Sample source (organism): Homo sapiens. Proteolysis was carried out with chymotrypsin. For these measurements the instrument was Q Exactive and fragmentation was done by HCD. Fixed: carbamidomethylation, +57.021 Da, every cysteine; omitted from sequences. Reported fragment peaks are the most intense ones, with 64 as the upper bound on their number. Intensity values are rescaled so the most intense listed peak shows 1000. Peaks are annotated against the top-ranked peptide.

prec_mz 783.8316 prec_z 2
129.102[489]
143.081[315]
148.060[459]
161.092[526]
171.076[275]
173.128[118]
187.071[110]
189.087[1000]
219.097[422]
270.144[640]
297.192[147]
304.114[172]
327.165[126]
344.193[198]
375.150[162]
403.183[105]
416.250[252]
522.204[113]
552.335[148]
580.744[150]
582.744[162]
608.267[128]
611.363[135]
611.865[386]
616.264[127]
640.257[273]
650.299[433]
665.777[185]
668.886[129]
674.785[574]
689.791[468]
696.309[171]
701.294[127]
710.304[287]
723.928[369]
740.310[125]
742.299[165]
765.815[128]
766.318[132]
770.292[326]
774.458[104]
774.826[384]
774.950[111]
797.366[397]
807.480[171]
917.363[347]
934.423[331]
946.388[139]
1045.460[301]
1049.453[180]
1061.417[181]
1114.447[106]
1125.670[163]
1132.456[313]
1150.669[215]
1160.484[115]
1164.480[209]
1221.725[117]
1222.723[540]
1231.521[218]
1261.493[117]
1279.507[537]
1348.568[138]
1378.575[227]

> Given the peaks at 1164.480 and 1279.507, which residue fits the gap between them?
The gap is 115.027, which matches aspartate (D), residue mass 115.027.

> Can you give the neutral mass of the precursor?
1565.649 Da, the result of (m/z minus 1.00728) times 2.

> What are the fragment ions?
| m/z | ion |
|---|---|
| 148.060 | y1 |
| 161.092 | a2 |
| 171.076 | b2-18 |
| 187.071 | internal DA |
| 189.087 | b2 |
| 219.097 | y2 |
| 270.144 | b3-18 |
| 304.114 | internal STD |
| 375.150 | internal STDA |
| 403.183 | b4 |
| 522.204 | y5 |
| 582.744 | y10(2+) |
| 608.267 | b11-18(2+) |
| 640.257 | y11(2+) |
| 650.299 | y6 |
| 665.777 | b12-18(2+) |
| 674.785 | b12(2+) |
| 689.791 | y12(2+) |
| 701.294 | b13-18(2+) |
| 710.304 | b13(2+) |
| 740.310 | y13(2+) |
| 742.299 | a7 |
| 770.292 | b7 |
| 774.826 | prec-18(2+) |
| 797.366 | y7 |
| 917.363 | b8 |
| 934.423 | y8 |
| 1045.460 | b9 |
| 1049.453 | y9 |
| 1164.480 | y10 |
| 1261.493 | y11-18 |
| 1279.507 | y11 |
| 1348.568 | b12 |
| 1378.575 | y12 |

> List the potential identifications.
STVDDDHFKSTDAE
Assignment confidence: 99%

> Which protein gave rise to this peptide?
Replication protein A 32 kDa subunit (RPA2, P15927), residues 257 to 270.

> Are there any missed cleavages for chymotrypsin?
1 (after F8).